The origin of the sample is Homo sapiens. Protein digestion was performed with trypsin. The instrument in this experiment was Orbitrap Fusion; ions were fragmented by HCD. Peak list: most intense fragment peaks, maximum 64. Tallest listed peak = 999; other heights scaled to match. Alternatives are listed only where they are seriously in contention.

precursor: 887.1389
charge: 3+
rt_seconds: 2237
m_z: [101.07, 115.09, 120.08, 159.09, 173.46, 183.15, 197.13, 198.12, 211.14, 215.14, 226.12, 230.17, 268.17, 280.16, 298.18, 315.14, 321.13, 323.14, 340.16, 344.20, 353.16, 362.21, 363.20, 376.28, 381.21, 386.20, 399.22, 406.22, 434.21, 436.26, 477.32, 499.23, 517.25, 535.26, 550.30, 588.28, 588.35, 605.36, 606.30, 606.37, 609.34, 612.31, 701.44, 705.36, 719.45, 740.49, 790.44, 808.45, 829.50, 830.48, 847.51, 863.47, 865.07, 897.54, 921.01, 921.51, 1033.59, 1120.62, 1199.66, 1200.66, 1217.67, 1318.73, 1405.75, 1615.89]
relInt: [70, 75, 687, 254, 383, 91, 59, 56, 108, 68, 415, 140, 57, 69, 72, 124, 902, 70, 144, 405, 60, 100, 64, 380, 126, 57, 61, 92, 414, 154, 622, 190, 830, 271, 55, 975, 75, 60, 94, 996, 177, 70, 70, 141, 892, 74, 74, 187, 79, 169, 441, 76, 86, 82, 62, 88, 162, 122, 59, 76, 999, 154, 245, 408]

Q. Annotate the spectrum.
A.
376.28: y1 +K(+229.16)
477.32: y2 +T
606.37: y3 +E
719.45: y4 +I
847.51: y5 +Q
1033.59: y6 +W
1120.62: y7 +S
1217.67: y8 +P
609.34: y8++
1318.73: y9 +T
1405.75: y10 +S
1615.89: y12 +PL
808.45: y12++
921.01: y14++ +PQ
321.13: b2 +(+42.01)-MF
434.21: b3 +L
535.26: b4 +T
606.30: b5 +A
705.36: b6 +V
588.35: y3-H2O
701.44: y4-H2O
829.50: y5-H2O
830.48: y5-NH3
1199.66: y8-H2O
863.47: y13-H2O++
517.25: b4-H2O
588.28: b5-H2O
406.22: a3
183.15: internal PL-CO
197.13: internal LT-H2O
198.12: internal PQ-CO
211.14: internal PL
215.14: internal LT
226.12: internal PQ
280.16: internal PLS-H2O
298.18: internal PLS
315.14: internal WQ
340.16: internal NPQ
344.20: internal FLT-H2O
362.21: internal FLT
386.20: internal TAVN
399.22: internal PLST
436.26: internal PQPL
499.23: internal PSWQ
612.31: internal PSWQI
101.07: imm. Q
120.08: imm. F
159.09: imm. W
230.17: intact tag
921.51: y14++ 13C
1200.66: y8-H2O 13C

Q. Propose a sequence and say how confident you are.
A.
1. (+42.01)-MFLTAVNPQPLSTPSWQIETK(+229.16) (prob. 0.99)

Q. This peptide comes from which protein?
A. Cilia- and flagella-associated protein 107 (CFAP107, Q8N1D5), residues 1 to 21.

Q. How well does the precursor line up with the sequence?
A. Theory gives m/z 887.1383; the error is then +0.7 ppm.

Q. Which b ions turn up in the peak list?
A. b2, b3, b4, b5 and b6.